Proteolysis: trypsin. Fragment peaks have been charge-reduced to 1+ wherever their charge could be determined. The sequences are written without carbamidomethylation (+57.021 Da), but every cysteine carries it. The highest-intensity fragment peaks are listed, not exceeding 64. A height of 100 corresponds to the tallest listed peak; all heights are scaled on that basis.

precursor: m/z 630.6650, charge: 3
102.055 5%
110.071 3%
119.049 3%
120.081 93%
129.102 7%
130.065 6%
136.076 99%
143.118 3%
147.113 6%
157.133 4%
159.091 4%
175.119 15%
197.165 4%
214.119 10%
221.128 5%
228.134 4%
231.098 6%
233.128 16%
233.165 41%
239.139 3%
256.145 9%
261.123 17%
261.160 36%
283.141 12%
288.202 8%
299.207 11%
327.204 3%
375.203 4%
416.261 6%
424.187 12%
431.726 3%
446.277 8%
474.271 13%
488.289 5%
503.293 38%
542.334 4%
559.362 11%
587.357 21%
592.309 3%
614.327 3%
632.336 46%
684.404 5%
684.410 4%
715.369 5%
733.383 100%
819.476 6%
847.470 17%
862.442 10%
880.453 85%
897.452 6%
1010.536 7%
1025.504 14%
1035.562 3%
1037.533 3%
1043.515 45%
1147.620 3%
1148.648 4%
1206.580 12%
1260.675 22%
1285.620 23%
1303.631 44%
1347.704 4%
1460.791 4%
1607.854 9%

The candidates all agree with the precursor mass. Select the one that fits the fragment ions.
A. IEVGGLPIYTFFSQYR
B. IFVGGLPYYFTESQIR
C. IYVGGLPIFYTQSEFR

Best fit: B
b and y ions matched to peaks: 1 for A, 16 for B and 1 for C.

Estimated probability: 0.99
Fragment assignments: y1 +R 175.119, y2 +I 288.202, y3 +Q 416.261, y4 +S 503.293, y5 +E 632.336, y6 +T 733.383, y7 +F 880.453, y8 +Y 1043.515, y9 +Y 1206.580, y10 +P 1303.631, b2 +IF 261.160, b5 +VGG 474.271, b6 +L 587.357, b7 +P 684.410, b8 +Y 847.470, b9 +Y 1010.536, y5-18 614.327, y6-18 715.369, y7-18 862.442, y7-18^2 431.726, y8-18 1025.504, y10-18 1285.620, a2 233.165, a5 446.277, a6 559.362, a8 819.476, int(VGG) 214.119, int(GGL) 228.134, int(TE) 231.098, int(PY-28) 233.128, int(PY) 261.123, int(VGGL) 327.204, int(PYY) 424.187, imm(E) 102.055, imm(F) 120.081, imm(Y) 136.076